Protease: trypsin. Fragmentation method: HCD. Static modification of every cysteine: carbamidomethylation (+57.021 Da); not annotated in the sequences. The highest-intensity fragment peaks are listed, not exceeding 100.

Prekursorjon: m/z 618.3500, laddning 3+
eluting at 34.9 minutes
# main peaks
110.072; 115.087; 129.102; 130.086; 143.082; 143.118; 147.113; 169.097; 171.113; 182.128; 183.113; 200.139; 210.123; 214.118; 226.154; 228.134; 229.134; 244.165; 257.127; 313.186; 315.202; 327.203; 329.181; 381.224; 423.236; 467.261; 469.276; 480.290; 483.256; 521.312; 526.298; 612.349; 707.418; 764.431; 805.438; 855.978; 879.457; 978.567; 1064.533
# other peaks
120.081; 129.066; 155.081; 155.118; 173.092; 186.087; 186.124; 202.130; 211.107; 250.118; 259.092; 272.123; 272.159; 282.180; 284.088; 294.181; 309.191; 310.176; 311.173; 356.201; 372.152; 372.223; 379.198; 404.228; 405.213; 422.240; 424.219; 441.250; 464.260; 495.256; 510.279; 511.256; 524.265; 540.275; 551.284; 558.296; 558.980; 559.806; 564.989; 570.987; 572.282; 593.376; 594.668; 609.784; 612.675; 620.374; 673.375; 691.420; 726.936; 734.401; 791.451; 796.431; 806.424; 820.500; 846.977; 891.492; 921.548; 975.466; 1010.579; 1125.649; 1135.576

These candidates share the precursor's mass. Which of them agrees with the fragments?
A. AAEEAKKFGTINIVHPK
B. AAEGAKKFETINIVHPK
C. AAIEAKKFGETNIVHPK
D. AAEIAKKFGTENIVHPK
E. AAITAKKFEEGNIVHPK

Result: A, AAEEAKKFGTINIVHPK.

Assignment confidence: 0.99
Interpreted peaks: 147.113 y1+; 244.165 y2+; 381.224 y3+; 480.290 y4+; 593.376 y5+; 707.418 y6+; 820.500 y7+; 921.548 y8+; 978.567 y9+; 1125.649 y10+; 691.420 y12++; 726.936 y13++; 791.451 y14++; 855.978 y15++; 570.987 y15+++; 891.492 y16++; 594.668 y16+++; 143.082 b2+; 272.123 b3+; 805.438 b15++; 129.102 y1-H2O+; 130.086 y1-NH3+; 226.154 y2-H2O+; 846.977 y15-H2O++; 796.431 b15-H2O++; 115.087 a2+; 612.349 p-H2O+++; 612.675 p-NH3+++; 272.159 internal GTI; 311.173 internal EAK-H2O; 327.203 internal NIV; 329.181 internal EAK; 464.260 internal NIVH; 110.072 imm. H; 120.081 imm. F